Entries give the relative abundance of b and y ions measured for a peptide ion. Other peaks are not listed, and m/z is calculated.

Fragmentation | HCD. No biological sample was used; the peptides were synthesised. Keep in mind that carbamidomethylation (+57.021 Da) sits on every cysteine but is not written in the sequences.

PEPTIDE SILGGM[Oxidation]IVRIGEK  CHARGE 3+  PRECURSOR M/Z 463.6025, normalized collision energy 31
147.113	18	y(1)
201.123	36	b(2)
276.155	2	y(2)
314.207	2	b(3)
333.177	6	y(3)
428.250	2	b(5)
446.261	4	y(4)
481.279	5	y(8)(2+)
509.789	15	y(9)(2+)
538.300	69	y(10)(2+)
594.842	100	y(11)(2+)
602.362	13	y(5)
651.384	2	y(12)(2+)
701.430	14	y(6)
814.515	10	y(7)
1018.571	3	y(9)
1075.593	4	y(10)

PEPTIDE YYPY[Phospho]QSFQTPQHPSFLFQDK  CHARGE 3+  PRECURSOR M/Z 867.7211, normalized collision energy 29
147.113	11	y(1)
262.140	11	y(2)
327.134	26	b(2)
390.198	11	y(3)
559.785	5	y(9)(2+)
672.341	47	y(11)(2+)
722.865	16	y(12)(2+)
903.944	26	y(15)(2+)
967.973	11	y(16)(2+)
981.504	90	y(8)
1089.488	21	y(17)(2+)
1118.563	16	y(9)
1138.015	100	y(18)(2+)
1157.434	5	b(8)
1343.674	26	y(11)
1444.722	5	y(12)

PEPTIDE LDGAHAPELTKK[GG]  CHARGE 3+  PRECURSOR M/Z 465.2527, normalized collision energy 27
229.118	16	b(2)
247.622	3	b(5)(2+)
261.156	10	y(1)
283.140	3	b(6)(2+)
286.140	2	b(3)
389.251	7	y(2)
396.188	3	b(8)(2+)
415.243	11	y(6)(2+)
450.761	1	y(7)(2+)
490.298	12	y(3)
494.236	5	b(5)
519.291	11	y(8)(2+)
554.809	26	y(9)(2+)
565.273	9	b(6)
567.301	1	b(11)(2+)
583.320	42	y(10)(2+)
603.382	7	y(4)
640.833	100	y(11)(2+)
732.425	3	y(5)
791.368	8	b(8)
829.478	37	y(6)
900.515	10	y(7)
904.452	1	b(9)

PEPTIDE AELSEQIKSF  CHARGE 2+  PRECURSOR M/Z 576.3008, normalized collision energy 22
166.086	23	y(1)
201.087	99	b(2)
253.118	61	y(2)
314.171	32	b(3)
381.213	55	y(3)
401.203	13	b(4)
419.719	2	y(7)(2+)
450.245	4	b(8)(2+)
476.261	63	y(8)(2+)
493.761	12	b(9)(2+)
494.297	18	y(4)
530.246	7	b(5)
540.782	8	y(9)(2+)
622.356	21	y(5)
658.304	22	b(6)
751.398	32	y(6)
771.388	44	b(7)
838.430	100	y(7)
899.483	19	b(8)
951.515	94	y(8)
986.515	24	b(9)
1080.557	3	y(9)

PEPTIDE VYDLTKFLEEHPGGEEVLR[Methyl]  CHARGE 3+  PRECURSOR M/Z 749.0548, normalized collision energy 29
189.135	9	y(1)
263.139	11	b(2)
302.219	2	y(2)
378.166	34	b(3)
401.287	3	y(3)
435.738	70	y(8)(2+)
491.250	2	b(4)
504.267	9	y(9)(2+)
530.330	2	y(4)
568.788	13	y(10)(2+)
633.310	8	y(11)(2+)
688.348	32	b(11)(2+)
689.852	9	y(12)(2+)
763.386	44	y(13)(2+)
773.415	18	y(7)
827.433	32	y(14)(2+)
870.468	100	y(8)
877.957	60	y(15)(2+)
922.939	2	b(16)(2+)
934.499	17	y(16)(2+)
972.473	3	b(17)(2+)
980.545	3	b(8)
992.013	64	y(17)(2+)
1007.527	9	y(9)
1073.544	12	y(18)(2+)
1109.588	3	b(9)
1238.630	15	b(10)
1265.612	2	y(11)
1375.689	12	b(11)